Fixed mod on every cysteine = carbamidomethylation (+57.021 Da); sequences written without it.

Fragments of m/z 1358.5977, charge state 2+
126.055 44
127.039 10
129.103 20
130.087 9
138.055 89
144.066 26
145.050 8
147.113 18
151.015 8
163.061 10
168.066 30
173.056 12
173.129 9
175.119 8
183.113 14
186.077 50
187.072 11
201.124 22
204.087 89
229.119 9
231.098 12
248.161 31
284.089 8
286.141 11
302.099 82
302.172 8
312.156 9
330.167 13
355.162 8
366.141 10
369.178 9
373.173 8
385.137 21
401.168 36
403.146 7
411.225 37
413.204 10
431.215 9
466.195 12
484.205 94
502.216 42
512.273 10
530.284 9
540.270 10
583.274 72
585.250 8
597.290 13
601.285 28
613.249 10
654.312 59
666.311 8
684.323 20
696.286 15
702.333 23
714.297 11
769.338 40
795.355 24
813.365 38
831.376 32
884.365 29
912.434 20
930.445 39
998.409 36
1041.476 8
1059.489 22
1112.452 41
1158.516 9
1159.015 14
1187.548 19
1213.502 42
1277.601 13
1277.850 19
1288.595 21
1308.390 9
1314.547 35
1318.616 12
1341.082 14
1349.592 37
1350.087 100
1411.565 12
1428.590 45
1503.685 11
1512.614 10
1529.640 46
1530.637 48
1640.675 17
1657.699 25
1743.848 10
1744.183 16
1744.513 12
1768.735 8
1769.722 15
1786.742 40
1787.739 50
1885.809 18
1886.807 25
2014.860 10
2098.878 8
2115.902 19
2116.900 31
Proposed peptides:
1) DGEVTVTEVEQTNTTNNDDGGEYTK, probability 99%
PTMs: none
Formula: C109H170N30O51
Calculated mass: 2715.1631 Da
Taxon: Bombyx mori
Measured neutral mass: 2715.181 Da
Explained peaks:
- 129.103: y1-H2O
- 130.087: y1-NH3
- 147.113: y1
- 173.056: b2
- 173.129: int(VT-CO)
- 183.113: int(VT-H2O)
- 187.072: int(GE)
- 201.124: int(VT)
- 229.119: int(EV)
- 231.098: int(TE)
- 248.161: y2
- 284.089: b3-H2O
- 286.141: int(GEV)
- 302.099: b3
- 302.172: int(TVT)
- 312.156: int(EVT-H2O)
- 330.167: int(EVT)
- 373.173: a4
- 401.168: b4
- 411.225: y3
- 431.215: int(TVTE)
- 484.205: b5-H2O
- 502.216: b5
- 540.270: y4
- 583.274: b6-H2O
- 597.290: y5
- 601.285: b6
- 654.312: y6
- 684.323: b7-H2O
- 702.333: b7
- 769.338: y7
- 813.365: b8-H2O
- 831.376: b8
- 884.365: y8
- 912.434: b9-H2O
- 930.445: b9
- 998.409: y9
- 1041.476: b10-H2O
- 1059.489: b10
- 1112.452: y10
- 1158.516: y21++
- 1159.015: y21++ iso1
- 1187.548: b11
- 1213.502: y11
- 1288.595: b12
- 1314.547: y12
- 1349.592: parent-H2O++
- 1350.087: parent-NH3++
- 1411.565: y13-NH3
- 1428.590: y13
- 1503.685: b14
- 1512.614: y14-NH3
- 1529.640: y14
- 1530.637: y14 iso1
- 1640.675: y15-NH3
- 1657.699: y15
- 1768.735: y16-H2O
- 1769.722: y16-NH3
- 1786.742: y16
- 1787.739: y16 iso1
- 1885.809: y17
- 1886.807: y17 iso1
- 2014.860: y18
- 2098.878: y19-NH3
- 2115.902: y19
- 2116.900: y19 iso1

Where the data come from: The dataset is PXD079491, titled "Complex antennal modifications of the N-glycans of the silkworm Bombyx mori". The origin of the sample is Bombyx mori. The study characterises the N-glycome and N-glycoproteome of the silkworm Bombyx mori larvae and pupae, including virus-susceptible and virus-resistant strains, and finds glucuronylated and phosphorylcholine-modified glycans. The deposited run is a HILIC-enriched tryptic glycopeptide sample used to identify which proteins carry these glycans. Sample details: extract: HILIC glycopeptide enrichment, trypsin in-solution digest. Protease: trypsin. Fragmentation was carried out by HCD, with Q Exactive HF as the instrument.